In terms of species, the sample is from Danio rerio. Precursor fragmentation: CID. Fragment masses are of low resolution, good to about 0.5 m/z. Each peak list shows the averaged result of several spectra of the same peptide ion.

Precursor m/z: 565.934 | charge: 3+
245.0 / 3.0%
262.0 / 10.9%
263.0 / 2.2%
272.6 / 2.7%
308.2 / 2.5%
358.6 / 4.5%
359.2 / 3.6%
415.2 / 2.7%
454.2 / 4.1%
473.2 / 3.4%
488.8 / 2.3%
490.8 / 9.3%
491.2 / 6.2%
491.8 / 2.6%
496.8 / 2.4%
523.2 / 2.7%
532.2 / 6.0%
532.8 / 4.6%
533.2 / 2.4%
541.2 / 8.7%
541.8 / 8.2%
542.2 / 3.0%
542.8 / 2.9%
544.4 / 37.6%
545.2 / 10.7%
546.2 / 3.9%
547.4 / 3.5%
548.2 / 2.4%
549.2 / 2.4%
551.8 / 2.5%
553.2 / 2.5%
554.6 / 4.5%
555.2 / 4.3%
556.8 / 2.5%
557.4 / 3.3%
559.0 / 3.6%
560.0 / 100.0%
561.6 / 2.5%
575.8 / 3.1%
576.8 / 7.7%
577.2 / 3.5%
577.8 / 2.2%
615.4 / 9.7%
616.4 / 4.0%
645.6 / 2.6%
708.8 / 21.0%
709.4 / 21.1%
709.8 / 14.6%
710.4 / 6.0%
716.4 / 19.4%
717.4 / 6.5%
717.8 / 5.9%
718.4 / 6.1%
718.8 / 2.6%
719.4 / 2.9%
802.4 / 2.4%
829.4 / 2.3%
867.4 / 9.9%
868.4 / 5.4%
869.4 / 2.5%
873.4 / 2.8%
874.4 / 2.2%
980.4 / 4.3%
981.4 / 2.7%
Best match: FNPETDYLTAPNGEK (0.99)
Mods: none; Formula: C75H110N18O27; Intensity explained: 56%; Residues the ladder does not order: F1-N2, E4-D6, P11-K15
Labelled peaks:
245.0 / 3.0% <none>
262.0 / 10.9% <b2>
263.0 / 2.2% <none>
272.6 / 2.7% <none>
308.2 / 2.5% <none>
358.6 / 4.5% <none>
359.2 / 3.6% <b3>
415.2 / 2.7% <none>
454.2 / 4.1% <none>
473.2 / 3.4% <none>
488.8 / 2.3% <none>
490.8 / 9.3% <b8++>
491.2 / 6.2% <none>
491.8 / 2.6% <none>
496.8 / 2.4% <y9++>
523.2 / 2.7% <none>
532.2 / 6.0% <none>
532.8 / 4.6% <none>
533.2 / 2.4% <none>
541.2 / 8.7% <b9++>
541.8 / 8.2% <none>
542.2 / 3.0% <none>
542.8 / 2.9% <none>
544.4 / 37.6% <y5>
545.2 / 10.7% <none>
546.2 / 3.9% <none>
547.4 / 3.5% <none>
548.2 / 2.4% <none>
549.2 / 2.4% <none>
551.8 / 2.5% <none>
553.2 / 2.5% <none>
554.6 / 4.5% <none>
555.2 / 4.3% <none>
556.8 / 2.5% <none>
557.4 / 3.3% <none>
559.0 / 3.6% <none>
560.0 / 100.0% <precursor-H2O+++>
561.6 / 2.5% <none>
575.8 / 3.1% <none>
576.8 / 7.7% <none>
577.2 / 3.5% <none>
577.8 / 2.2% <none>
615.4 / 9.7% <y6>
616.4 / 4.0% <y6 M+1>
645.6 / 2.6% <none>
708.8 / 21.0% <y13-H2O++>
709.4 / 21.1% <none>
709.8 / 14.6% <none>
710.4 / 6.0% <none>
716.4 / 19.4% <y7>
717.4 / 6.5% <y7 M+1>
717.8 / 5.9% <none>
718.4 / 6.1% <none>
718.8 / 2.6% <none>
719.4 / 2.9% <none>
802.4 / 2.4% <none>
829.4 / 2.3% <y8>
867.4 / 9.9% <b7>
868.4 / 5.4% <b7 M+1>
869.4 / 2.5% <none>
873.4 / 2.8% <none>
874.4 / 2.2% <none>
980.4 / 4.3% <b8>
981.4 / 2.7% <b8 M+1>